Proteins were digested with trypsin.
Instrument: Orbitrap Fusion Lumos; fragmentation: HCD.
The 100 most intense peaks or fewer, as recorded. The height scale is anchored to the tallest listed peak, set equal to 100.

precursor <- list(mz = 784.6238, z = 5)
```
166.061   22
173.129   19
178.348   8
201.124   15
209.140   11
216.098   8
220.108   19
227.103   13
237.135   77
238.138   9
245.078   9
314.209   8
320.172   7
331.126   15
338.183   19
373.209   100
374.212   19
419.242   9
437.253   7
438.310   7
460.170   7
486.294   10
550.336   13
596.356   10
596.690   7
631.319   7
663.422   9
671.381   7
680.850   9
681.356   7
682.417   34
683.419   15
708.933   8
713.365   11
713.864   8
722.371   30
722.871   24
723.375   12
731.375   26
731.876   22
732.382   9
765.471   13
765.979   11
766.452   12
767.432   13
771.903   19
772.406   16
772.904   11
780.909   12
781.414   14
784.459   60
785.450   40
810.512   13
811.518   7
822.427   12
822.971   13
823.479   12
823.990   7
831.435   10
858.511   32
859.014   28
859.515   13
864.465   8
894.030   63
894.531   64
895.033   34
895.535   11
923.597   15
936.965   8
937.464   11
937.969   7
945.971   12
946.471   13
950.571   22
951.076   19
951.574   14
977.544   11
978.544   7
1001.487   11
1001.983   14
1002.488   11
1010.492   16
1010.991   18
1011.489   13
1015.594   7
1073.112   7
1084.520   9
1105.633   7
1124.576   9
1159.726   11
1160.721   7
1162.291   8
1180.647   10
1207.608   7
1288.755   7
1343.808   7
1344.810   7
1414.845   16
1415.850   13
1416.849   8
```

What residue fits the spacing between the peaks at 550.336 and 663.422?
The interval measures 113.086 and matches leucine or isoleucine (L/I), residue mass 113.084.

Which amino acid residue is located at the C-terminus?
That is lysine (K).

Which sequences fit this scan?
VHTVLISTQHDETVTNDEIAADLKEHVIKPVIPEK [99%]

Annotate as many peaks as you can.
173.129 -> int(TV-CO), 201.124 -> int(TV), 209.140 -> a2+, 216.098 -> int(TN), 227.103 -> int(PE), 237.135 -> b2+, 238.138 -> b2+ isotope, 245.078 -> int(DE), 314.209 -> int(TVL), 320.172 -> b3-H2O+, 331.126 -> int(TND), 338.183 -> b3+, 373.209 -> y3+, 374.212 -> y3+ isotope, 419.242 -> b4-H2O+, 437.253 -> b4+, 438.310 -> int(VIKP), 460.170 -> int(TNDE), 486.294 -> y4+, 550.336 -> b5+, 596.356 -> y16+++, 596.690 -> y16+++ isotope, 663.422 -> b6+, 680.850 -> b12++, 681.356 -> b12++ isotope, 682.417 -> y6+, 683.419 -> y6+ isotope, 708.933 -> y12++, 722.371 -> b13-H2O++, 722.871 -> b13-H2O++ isotope, 723.375 -> b13-H2O++ 2nd isotope, 731.375 -> b13++, 731.876 -> b13++ isotope, 732.382 -> b13++ 2nd isotope, 765.471 -> y13++, 765.979 -> y13++ isotope, 771.903 -> b14-H2O++, 772.406 -> b14-H2O++ isotope, 772.904 -> b14-H2O++ 2nd isotope, 780.909 -> b14++, 781.414 -> b14++ isotope, 810.512 -> y7+, 811.518 -> y7+ isotope, 822.427 -> b15-H2O++, 831.435 -> b15++, 858.511 -> y15++, 859.014 -> y15++ isotope, 859.515 -> y15++ 2nd isotope, 894.030 -> y16++, 894.531 -> y16++ isotope, 895.033 -> y16++ 2nd isotope, 895.535 -> y16++ 3rd isotope, 923.597 -> y8+, 936.965 -> b17-H2O++, 937.464 -> b17-NH3++, 937.969 -> b17-NH3++ isotope, 945.971 -> b17++, 946.471 -> b17++ isotope, 950.571 -> y17++, 951.076 -> y17++ isotope, 951.574 -> y17++ 2nd isotope, 1001.487 -> b18-H2O++, 1001.983 -> b18-NH3++, 1002.488 -> b18-NH3++ isotope, 1010.492 -> b18++, 1010.991 -> b18++ isotope, 1011.489 -> b18++ 2nd isotope, 1159.726 -> y10+, 1160.721 -> y10+ isotope

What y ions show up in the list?
y3, y4, y6, y7, y8, y10, y12, y13, y15, y16 and y17.

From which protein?
S-adenosylmethionine synthase 4 (METK4, Q9LUT2), residues 188 to 222.